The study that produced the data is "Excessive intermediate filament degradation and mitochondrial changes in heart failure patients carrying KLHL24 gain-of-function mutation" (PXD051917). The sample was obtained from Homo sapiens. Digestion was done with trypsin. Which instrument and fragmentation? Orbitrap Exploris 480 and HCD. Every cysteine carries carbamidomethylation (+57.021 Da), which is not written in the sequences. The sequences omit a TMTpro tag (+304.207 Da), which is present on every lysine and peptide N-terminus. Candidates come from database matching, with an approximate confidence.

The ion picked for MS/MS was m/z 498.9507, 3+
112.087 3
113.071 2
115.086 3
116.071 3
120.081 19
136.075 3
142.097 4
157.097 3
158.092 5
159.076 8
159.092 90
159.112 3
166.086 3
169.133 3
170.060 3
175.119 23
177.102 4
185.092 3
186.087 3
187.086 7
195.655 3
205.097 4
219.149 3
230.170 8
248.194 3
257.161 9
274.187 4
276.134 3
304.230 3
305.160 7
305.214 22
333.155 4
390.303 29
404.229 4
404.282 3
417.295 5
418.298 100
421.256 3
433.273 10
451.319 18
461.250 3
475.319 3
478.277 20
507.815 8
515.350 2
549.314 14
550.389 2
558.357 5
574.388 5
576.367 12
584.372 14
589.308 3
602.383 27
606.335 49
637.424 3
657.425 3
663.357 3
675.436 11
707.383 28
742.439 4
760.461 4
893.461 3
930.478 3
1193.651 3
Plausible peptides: {"IPSWTGAGFVR": "secure"}
Calculated monoisotopic mass: 1493.8315 Da
Precursor error: -0.8 ppm
Matched intensity: 76%
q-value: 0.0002
Species: Homo sapiens
Precursor neutral mass: 1493.830 Da
Peak assignments:
112.087,imm. R-NH3
120.081,imm. F
157.097,internal PS-CO
158.092,y1-NH3
159.076,internal TG
159.092,imm. W
175.119,y1
177.102,internal GF-CO
185.092,internal PS
186.087,internal GAG
205.097,internal GF
257.161,y2-NH3
274.187,y2
276.134,internal AGF
305.214,whole tag
333.155,internal GAGF
390.303,a1
404.229,y3-NH3
418.298,b1
421.256,y3
461.250,y4-NH3
478.277,y4
515.350,b2
549.314,y5
574.388,a3
584.372,b3-H2O
589.308,y6-NH3
602.383,b3
606.335,y6
707.383,y7
893.461,y8